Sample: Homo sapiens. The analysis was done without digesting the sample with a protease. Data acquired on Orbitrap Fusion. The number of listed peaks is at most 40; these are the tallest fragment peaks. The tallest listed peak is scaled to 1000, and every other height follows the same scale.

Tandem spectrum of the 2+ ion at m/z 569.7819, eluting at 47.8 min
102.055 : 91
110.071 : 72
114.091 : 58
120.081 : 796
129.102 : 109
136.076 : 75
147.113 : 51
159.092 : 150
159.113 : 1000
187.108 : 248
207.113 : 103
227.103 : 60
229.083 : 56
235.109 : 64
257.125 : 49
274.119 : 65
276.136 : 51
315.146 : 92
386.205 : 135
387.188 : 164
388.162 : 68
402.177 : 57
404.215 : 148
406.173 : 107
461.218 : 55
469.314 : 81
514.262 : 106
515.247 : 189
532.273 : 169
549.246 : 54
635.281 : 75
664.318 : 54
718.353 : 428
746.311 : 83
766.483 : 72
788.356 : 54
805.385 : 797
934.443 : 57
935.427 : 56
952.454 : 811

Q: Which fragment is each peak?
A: [(147.113, "y1 +K"), (404.215, "y3 +QE"), (532.273, "y4 +Q"), (718.353, "y5 +W"), (805.385, "y6 +S"), (952.454, "y7 +F"), (187.108, "b2 +SV"), (129.102, "y1-H2O"), (386.205, "y3-H2O"), (387.188, "y3-NH3"), (514.262, "y4-H2O"), (515.247, "y4-NH3"), (788.356, "y6-NH3"), (934.443, "y7-H2O"), (935.427, "y7-NH3"), (159.113, "a2"), (207.113, "internal FS-CO"), (235.109, "internal FS"), (257.125, "internal QQ"), (274.119, "internal SW"), (315.146, "internal WQ"), (402.177, "internal SWQ"), (549.246, "internal FSWQ"), (102.055, "Imm-E"), (120.081, "Imm-F"), (159.092, "Imm-W")]

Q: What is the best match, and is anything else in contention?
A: SVFSWQQEK
Assignment confidence: 99%

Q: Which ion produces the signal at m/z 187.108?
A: Identity of m/z 187.108: b2 - the first 2 residues (SV), charge 1+.